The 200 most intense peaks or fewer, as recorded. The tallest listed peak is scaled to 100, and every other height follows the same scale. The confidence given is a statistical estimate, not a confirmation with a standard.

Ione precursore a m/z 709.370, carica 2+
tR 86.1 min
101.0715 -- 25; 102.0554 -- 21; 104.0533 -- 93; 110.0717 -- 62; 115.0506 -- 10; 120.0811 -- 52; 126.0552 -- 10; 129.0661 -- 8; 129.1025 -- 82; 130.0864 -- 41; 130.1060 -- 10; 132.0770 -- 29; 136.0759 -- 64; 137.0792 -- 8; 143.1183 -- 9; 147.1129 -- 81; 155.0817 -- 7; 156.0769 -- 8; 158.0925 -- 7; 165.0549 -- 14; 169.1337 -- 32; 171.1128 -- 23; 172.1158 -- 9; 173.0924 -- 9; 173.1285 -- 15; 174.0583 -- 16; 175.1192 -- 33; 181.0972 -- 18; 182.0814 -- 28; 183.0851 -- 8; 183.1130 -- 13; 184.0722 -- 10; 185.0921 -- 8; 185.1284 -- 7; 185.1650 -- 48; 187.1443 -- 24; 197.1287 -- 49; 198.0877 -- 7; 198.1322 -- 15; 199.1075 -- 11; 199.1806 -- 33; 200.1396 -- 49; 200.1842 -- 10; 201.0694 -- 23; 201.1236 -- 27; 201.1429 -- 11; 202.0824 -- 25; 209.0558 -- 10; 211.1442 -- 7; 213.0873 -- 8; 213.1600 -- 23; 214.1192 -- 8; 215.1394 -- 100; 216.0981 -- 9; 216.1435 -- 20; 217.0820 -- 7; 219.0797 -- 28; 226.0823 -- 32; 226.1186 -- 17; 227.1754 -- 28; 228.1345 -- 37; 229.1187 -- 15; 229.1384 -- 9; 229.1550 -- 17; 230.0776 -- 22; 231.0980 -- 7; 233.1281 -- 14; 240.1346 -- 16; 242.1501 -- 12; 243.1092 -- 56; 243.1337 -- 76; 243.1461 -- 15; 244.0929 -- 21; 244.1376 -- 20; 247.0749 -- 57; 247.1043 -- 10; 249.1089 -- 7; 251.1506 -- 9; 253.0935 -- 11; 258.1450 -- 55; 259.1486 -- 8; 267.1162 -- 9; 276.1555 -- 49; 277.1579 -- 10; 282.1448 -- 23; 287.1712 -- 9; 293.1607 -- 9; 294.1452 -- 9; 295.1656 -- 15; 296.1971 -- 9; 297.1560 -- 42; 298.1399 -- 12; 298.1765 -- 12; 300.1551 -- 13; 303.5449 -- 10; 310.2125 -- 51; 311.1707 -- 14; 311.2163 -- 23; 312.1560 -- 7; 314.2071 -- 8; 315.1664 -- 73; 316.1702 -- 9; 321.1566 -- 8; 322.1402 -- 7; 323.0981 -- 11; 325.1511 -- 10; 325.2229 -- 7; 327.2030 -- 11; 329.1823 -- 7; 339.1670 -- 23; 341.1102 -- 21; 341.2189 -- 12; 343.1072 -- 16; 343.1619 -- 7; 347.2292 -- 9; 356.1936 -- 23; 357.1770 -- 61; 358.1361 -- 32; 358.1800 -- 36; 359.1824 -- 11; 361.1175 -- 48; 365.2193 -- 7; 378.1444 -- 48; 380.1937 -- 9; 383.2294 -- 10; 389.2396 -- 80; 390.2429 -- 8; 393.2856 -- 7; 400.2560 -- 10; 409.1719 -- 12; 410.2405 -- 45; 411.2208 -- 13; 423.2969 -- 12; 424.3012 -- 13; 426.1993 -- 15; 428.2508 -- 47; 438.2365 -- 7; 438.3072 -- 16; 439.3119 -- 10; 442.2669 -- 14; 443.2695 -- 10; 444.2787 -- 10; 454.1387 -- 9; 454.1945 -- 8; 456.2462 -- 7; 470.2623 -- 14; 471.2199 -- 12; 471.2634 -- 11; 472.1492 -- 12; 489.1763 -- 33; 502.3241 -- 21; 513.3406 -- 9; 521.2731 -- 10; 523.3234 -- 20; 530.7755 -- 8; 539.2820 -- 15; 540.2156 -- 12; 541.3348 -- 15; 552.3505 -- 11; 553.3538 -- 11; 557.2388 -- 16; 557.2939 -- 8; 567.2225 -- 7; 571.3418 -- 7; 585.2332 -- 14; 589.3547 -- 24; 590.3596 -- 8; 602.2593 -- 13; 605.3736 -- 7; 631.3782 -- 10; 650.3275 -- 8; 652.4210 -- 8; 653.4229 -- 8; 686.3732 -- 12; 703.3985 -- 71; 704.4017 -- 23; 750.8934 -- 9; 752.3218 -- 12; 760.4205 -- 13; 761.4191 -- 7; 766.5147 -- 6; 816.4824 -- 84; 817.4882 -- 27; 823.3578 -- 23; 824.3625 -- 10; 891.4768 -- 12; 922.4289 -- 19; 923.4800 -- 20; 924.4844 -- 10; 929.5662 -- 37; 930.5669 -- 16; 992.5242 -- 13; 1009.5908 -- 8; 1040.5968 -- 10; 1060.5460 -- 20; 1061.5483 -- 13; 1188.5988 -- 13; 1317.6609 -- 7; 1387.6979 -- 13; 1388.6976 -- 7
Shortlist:
- MDNQLINSIIEK [secure]
Modified residues: none
Chemical formula: C60H104N16O21S
Bonds covered: 10 of 11
Observed mass: 1416.725 Da
Ions assigned: imm(Q) 101.0715; imm(E) 102.0554; imm(M) 104.0533; y1-H2O 129.1025; y1-NH3 130.0864; y1-H2O iso1 130.1060; y1 147.1129; a2 219.0797; b2 247.0749; y2-H2O 258.1450; y2-H2O iso1 259.1486; y2 276.1555; y2 iso1 277.1579; internal SII-H2O 296.1971; internal INS-H2O 297.1560; internal SII 314.2071; internal INS 315.1664; internal INS iso1 316.1702; internal LIN 341.2189; b3-H2O 343.1072; internal NQL 356.1936; internal DNQ 358.1361; b3 361.1175; y3 389.2396; y3 iso1 390.2429; internal LINS 428.2508; internal DNQL 471.2199; b4-NH3 472.1492; b4 489.1763; y4 502.3241; y5-H2O 571.3418; b5-NH3 585.2332; y5 589.3547; y5 iso1 590.3596; b5 602.2593; y6-NH3 686.3732; y6 703.3985; y6 iso1 704.4017; y7 816.4824; y7 iso1 817.4882; y8 929.5662; y8 iso1 930.5669; y9-NH3 1040.5968

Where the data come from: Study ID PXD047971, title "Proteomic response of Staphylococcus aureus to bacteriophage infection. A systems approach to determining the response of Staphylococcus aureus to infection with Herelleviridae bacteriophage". Sample species: Staphylococcus aureus. Sample conditions: strain: SA191REV (sequence type 239); material: cells; medium: LB. Protein digestion was performed with trypsin. Note that the instrument was Q Exactive HF.